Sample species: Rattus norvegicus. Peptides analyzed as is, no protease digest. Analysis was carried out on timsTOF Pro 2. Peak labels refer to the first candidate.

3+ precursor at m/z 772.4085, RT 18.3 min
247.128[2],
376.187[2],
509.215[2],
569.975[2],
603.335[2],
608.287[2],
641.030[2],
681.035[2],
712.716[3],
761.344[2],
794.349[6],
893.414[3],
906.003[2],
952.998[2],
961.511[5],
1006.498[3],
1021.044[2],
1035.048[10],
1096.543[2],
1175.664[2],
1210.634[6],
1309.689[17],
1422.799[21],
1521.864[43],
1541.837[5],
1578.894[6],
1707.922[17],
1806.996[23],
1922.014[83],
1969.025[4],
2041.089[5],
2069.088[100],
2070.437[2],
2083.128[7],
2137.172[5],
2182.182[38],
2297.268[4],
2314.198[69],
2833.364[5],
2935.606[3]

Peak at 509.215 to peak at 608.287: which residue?
The step is 99.072; valine (V) has residue mass 99.068 and matches it.

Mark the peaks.
y2: 247.128
y3-H2O: 376.187
y4: 509.215
y5: 608.287
y7: 794.349
y8: 893.414
b18-NH3++: 952.998
b18++: 961.511
y9: 1006.498
b19++: 1035.048
b11: 1210.634
b12: 1309.689
b13: 1422.799
b14: 1521.864
b15: 1578.894
b16: 1707.922
b17: 1806.996
b18: 1922.014
a19: 2041.089
b19: 2069.088
b20: 2182.182

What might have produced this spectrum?
  KKLPRDAEASNVLVGEVDFLD (confident)

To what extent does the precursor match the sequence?
Theory gives m/z 772.4129; the error is then -5.7 ppm.